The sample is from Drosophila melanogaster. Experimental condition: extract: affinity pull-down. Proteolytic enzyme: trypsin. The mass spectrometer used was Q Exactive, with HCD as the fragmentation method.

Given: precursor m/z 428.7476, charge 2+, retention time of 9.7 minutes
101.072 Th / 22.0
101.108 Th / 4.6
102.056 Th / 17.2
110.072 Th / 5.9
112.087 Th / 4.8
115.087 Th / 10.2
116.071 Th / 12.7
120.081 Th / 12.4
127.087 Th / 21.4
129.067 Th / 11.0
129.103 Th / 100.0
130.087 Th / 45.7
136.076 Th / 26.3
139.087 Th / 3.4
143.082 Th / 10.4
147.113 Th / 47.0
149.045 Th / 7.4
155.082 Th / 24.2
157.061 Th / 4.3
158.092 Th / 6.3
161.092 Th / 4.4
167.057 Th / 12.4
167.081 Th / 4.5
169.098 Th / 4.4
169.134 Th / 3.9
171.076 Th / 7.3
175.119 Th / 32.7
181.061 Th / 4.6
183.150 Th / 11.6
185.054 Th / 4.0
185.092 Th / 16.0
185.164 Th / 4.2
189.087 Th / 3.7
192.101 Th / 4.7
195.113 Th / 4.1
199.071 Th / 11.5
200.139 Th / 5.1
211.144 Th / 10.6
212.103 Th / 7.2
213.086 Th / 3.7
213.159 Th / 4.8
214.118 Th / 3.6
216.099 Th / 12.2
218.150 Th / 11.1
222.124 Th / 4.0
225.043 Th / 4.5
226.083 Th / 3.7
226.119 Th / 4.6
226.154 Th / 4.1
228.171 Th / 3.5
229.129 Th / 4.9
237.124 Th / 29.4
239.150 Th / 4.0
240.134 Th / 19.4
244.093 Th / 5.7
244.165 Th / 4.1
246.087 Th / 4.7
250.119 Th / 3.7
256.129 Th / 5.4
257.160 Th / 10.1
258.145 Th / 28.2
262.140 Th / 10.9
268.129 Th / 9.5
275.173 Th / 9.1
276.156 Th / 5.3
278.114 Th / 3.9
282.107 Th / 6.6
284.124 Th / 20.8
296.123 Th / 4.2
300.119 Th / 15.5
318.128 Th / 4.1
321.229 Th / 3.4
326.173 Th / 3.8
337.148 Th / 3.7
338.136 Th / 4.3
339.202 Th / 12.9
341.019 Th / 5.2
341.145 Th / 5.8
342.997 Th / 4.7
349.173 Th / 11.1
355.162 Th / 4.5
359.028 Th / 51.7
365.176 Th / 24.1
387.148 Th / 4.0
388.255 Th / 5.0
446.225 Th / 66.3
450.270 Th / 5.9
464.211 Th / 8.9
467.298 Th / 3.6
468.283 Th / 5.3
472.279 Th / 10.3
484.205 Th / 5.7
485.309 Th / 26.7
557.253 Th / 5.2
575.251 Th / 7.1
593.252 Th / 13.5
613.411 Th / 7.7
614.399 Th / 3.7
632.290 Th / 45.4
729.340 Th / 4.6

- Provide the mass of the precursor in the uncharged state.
  From (m/z − 1.00728) × 2 we get 855.481 Da.

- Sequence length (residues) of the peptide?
  7 residues in total.

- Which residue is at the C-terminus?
  That is lysine (K).

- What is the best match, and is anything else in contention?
  NEKPLQK
Certainty: near certain, 99%

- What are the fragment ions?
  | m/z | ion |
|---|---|
| 101.072 | imm(Q) |
| 101.108 | imm(K) |
| 102.056 | imm(E) |
| 129.103 | y1-H2O |
| 130.087 | y1-NH3 |
| 147.113 | y1 |
| 216.099 | a2 |
| 226.083 | b2-H2O |
| 226.119 | b4-H2O 2+ |
| 244.093 | b2 |
| 257.160 | y2-H2O |
| 258.145 | y2-NH3 |
| 275.173 | y2 |
| 355.162 | b3-NH3 |
| 388.255 | y3 |
| 467.298 | y4-H2O |
| 468.283 | y4-NH3 |
| 485.309 | y4 |
| 613.411 | y5 |
Likely also present: AGPGEPSDK, 2+, precursor 429.20. Ions: b2 129.067, y2 262.140, y3 349.173, y4 446.225, y6 632.290, y7 729.340